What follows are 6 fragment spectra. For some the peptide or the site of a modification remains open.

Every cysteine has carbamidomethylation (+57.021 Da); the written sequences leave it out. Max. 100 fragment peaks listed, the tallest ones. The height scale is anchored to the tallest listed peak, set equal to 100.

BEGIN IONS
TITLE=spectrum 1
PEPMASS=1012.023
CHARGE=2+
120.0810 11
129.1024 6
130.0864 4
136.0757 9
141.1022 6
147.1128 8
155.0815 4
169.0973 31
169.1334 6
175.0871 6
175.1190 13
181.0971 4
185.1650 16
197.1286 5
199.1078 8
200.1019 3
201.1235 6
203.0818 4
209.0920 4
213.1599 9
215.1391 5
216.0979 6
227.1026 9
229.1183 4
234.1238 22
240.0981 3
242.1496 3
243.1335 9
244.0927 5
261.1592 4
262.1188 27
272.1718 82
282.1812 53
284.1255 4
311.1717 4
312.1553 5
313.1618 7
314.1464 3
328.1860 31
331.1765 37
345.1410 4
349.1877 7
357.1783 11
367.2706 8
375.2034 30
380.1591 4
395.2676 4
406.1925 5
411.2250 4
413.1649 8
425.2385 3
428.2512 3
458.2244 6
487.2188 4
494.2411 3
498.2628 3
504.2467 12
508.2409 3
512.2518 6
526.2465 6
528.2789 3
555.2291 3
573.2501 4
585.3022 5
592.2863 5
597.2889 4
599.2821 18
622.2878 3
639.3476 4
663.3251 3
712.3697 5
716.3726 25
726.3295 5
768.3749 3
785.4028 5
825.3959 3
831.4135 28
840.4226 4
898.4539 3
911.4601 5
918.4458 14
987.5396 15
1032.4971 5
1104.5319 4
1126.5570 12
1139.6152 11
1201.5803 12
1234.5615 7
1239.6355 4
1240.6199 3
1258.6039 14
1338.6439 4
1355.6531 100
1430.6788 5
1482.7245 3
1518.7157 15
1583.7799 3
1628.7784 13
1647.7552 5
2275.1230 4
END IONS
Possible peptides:
1) PALLPTPVSDSSSSVSFGFK [highly likely]
Chemical formula: C92H143N21O30
Calculated mass: 2022.0310 Da
Peak identities:
mz,ion
147.1128,y1
585.3022,y5
1032.4971,y10
1234.5615,y12
1430.6788,y14
1628.7784,y16
169.0973,b2
282.1812,b3
395.2676,b4
129.1024,y1-H2O
130.0864,y1-NH3
840.4226,y8-H2O
508.2409,y10-NH3++
141.1022,a2
367.2706,a4
120.0810,Imm-F

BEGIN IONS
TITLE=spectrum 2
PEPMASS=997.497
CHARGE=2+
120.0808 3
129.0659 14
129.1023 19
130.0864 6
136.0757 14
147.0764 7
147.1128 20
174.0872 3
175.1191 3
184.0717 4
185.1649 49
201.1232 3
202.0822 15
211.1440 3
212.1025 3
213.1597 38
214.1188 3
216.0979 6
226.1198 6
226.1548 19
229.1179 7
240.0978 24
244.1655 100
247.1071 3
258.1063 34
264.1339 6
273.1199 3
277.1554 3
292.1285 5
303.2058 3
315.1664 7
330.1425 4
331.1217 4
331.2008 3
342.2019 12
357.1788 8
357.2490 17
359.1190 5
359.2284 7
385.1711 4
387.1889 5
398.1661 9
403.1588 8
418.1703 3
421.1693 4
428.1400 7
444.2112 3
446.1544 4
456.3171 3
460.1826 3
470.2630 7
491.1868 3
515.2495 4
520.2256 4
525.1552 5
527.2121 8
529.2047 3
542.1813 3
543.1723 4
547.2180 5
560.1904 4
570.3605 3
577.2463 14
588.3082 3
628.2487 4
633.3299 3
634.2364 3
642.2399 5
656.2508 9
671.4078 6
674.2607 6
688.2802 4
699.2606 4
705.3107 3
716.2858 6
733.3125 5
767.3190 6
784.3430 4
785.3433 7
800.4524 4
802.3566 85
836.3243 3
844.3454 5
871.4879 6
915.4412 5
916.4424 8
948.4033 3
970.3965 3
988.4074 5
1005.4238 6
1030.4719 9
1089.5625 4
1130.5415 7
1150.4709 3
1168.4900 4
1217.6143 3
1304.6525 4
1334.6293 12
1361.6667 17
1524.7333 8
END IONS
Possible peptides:
1) LVEQYGSQW[Dioxidation]AETNVIPK [highly likely]
Chemical formula: C89H136N22O30
Calculated mass: 1992.9793 Da
Peak identities:
mz,ion
147.1128,y1
244.1655,y2
357.2490,y3
456.3171,y4
570.3605,y5
671.4078,y6
800.4524,y7
871.4879,y8
1089.5625,y9
1217.6143,y10
1304.6525,y11
1361.6667,y12
1524.7333,y13
213.1597,b2
342.2019,b3
470.2630,b4
633.3299,b5
129.1023,y1-H2O
130.0864,y1-NH3
226.1548,y2-H2O
185.1649,a2
273.1199,int(GSQ)
315.1664,int(TNV)
357.1788,int(VEQ)
403.1588,int(EQY-H2O)
418.1703,int(QW[Dioxidation]A)
421.1693,int(EQY)
444.2112,int(ETNV)
491.1868,int(GSQW[Dioxidation])
547.2180,int(QW[Dioxidation]AE)
136.0757,Imm-Y

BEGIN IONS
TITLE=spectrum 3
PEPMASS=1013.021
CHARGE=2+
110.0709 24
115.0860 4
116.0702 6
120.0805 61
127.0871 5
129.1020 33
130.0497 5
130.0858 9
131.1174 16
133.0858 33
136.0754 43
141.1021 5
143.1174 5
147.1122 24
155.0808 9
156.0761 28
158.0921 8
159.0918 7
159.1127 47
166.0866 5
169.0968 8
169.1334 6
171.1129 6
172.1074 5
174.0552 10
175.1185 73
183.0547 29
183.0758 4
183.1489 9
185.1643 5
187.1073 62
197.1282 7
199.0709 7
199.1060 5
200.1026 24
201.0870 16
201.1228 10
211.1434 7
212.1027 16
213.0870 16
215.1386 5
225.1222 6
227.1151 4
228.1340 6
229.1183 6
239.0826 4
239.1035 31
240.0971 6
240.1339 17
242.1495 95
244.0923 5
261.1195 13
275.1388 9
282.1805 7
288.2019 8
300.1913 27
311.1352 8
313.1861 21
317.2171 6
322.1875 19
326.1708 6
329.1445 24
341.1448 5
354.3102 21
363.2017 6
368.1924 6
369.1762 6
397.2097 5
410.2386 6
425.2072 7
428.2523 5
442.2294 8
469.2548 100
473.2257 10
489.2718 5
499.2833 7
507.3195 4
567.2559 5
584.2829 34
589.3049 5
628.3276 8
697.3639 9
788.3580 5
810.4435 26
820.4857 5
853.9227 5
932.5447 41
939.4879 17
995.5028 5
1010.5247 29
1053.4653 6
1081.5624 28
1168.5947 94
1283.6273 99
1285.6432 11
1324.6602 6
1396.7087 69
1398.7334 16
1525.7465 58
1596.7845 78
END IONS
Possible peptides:
1) SVIQAEIDSAAELIDFFR isolated at M+1 [almost certain]
Chemical formula: C91H142N22O30
Calculated mass: 2023.0262 Da
Protein match: Multifunctional fusion protein (LOC118262586, A0A9R0EFD5)
Species: Spodoptera frugiperda
Peak identities:
mz,ion
175.1185,y1
322.1875,y2
469.2548,y3
584.2829,y4
697.3639,y5
810.4435,y6
939.4879,y7
1010.5247,y8
1081.5624,y9
1168.5947,y10
1283.6273,y11
1396.7087,y12
1525.7465,y13
1596.7845,y14
187.1073,b2
300.1913,b3
428.2523,b4
499.2833,b5
628.3276,b6
158.0921,y1-NH3
567.2559,y4-NH3
853.9227,y15-H2O++
169.0968,b2-H2O
282.1805,b3-H2O
410.2386,b4-H2O
159.1127,a2
172.1074,int(QA-CO)
183.0758,int(AE-H2O)
200.1026,int(QA)
201.0870,int(AE)
201.1228,int(ID-CO)
229.1183,int(ID)
242.1495,int(IQ)
311.1352,int(QAE-H2O)
313.1861,int(IQA)
329.1445,int(QAE)
442.2294,int(IQAE)
489.2718,int(LIDF)
120.0805,Imm-F

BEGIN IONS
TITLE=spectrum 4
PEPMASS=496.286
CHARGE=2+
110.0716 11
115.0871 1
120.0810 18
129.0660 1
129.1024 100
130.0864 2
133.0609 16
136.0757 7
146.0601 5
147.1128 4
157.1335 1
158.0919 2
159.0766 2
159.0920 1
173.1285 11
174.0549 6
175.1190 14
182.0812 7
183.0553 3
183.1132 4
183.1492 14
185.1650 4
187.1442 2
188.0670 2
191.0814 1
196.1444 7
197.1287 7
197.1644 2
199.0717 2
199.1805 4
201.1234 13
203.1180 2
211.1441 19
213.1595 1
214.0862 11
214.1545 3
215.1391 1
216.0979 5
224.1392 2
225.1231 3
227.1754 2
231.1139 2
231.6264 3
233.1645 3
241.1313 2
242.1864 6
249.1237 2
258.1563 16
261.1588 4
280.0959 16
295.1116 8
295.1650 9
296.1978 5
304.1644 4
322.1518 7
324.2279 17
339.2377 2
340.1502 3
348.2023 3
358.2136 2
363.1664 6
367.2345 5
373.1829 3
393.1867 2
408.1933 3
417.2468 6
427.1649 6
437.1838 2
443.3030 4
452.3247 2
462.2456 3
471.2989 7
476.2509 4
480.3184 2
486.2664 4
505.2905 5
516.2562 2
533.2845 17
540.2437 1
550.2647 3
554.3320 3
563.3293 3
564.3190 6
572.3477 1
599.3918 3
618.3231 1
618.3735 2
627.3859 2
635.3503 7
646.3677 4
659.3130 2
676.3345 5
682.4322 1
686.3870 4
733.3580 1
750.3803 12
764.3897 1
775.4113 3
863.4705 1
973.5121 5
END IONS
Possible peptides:
1) IKPILFM[Oxidation]N [more likely than not]
Peak identities:
mz,ion
133.0609,y1
280.0959,y2
427.1649,y3
540.2437,y4
750.3803,y6
242.1864,b2
339.2377,b3
452.3247,b4
216.0979,y2-CH4SO
363.1664,y3-CH4SO
476.2509,y4-CH4SO
686.3870,y6-CH4SO
733.3580,y6-NH3
120.0810,Imm-F

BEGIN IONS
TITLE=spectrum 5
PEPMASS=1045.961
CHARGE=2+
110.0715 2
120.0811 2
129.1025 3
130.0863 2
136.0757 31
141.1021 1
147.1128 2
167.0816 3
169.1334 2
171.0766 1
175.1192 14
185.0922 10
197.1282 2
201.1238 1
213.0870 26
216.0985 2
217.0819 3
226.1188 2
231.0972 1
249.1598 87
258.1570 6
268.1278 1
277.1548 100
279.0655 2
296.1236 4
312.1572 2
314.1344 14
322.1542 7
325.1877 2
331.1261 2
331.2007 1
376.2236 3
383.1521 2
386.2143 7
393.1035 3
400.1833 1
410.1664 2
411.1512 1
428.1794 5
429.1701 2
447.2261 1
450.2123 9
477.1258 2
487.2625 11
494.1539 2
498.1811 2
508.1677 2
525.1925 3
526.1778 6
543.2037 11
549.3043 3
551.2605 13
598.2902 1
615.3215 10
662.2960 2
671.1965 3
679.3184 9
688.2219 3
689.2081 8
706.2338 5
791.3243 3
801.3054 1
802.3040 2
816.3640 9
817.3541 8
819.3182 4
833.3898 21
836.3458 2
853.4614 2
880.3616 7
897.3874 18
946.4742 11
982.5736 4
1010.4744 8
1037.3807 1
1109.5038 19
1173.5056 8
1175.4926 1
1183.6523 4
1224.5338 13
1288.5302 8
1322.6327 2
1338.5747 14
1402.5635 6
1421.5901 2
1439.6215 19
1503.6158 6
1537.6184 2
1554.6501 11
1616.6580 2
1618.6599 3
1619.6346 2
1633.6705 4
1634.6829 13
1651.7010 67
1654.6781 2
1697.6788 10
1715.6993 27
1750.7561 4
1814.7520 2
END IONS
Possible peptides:
1) YLVPDTNDMIWQT[Phospho]QMR [highly likely]
Chemical formula: C88H136N23O30PS2
Calculated mass: 2089.9002 Da
Peak identities:
mz,ion
175.1192,y1
1173.5056,y8
1288.5302,y9
1402.5635,y10
1503.6158,y11
1618.6599,y12
1715.6993,y13
1814.7520,y14
277.1548,b2
376.2236,b3
801.3054,y12-NH3++
1697.6788,y13-H2O
249.1598,a2
296.1236,int(PDT-H2O)
312.1572,int(VPD)
314.1344,int(PDT)
331.1261,int(DTN)
428.1794,int(PDTN)
543.2037,int(PDTND)
136.0757,Imm-Y

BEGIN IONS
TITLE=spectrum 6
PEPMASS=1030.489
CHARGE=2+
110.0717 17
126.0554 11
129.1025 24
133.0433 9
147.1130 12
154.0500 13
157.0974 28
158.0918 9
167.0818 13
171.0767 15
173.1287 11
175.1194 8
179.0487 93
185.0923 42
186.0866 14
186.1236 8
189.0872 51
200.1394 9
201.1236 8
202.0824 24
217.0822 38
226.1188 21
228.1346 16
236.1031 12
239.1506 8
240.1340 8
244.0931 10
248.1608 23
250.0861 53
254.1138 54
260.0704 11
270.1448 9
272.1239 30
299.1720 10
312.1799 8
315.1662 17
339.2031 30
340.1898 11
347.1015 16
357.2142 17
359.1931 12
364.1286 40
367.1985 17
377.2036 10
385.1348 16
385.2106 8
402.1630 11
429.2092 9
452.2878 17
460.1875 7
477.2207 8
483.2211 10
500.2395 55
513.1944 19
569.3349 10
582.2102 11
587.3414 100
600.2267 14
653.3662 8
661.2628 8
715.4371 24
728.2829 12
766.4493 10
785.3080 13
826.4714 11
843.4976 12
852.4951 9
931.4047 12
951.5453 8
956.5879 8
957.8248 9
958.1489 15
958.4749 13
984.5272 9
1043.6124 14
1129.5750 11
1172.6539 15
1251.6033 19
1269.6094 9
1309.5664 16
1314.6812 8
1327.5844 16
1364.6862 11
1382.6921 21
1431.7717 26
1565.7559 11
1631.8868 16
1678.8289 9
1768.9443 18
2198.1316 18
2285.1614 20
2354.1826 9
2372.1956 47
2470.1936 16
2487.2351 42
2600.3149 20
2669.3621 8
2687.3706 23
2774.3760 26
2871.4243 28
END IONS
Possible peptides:
1) EGTDQSQGKPQLISNINAC [highly likely]
Chemical formula: C83H138N26O33S
Calculated mass: 2058.9640 Da
Peak identities:
mz,ion
179.0487,y1
250.0861,y2
364.1286,y3
1129.5750,y10
1314.6812,y12
931.4047,b9
1269.6094,b12
1382.6921,b13
347.1015,y3-NH3
460.1875,y4-NH3
661.2628,y6-NH3
385.1348,b4-H2O
513.1944,b5-H2O
600.2267,b6-H2O
728.2829,b7-H2O
785.3080,b8-H2O
1251.6033,b12-H2O
1364.6862,b13-H2O
1565.7559,b15-H2O
1678.8289,b16-H2O
299.1720,int(INA)
315.1662,int(ISN)
339.2031,int(PQL)
402.1630,int(GTDQ)
429.2092,int(SNIN)
452.2878,int(PQLI)
653.3662,int(PQLISN)
133.0433,Imm-C(cam)

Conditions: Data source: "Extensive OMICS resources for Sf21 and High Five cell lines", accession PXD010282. The study's record names Spodoptera frugiperda and Trichoplusia ni. Protease used: trypsin. Where isotope peaks gave a fragment's charge, it was converted to its singly charged m/z.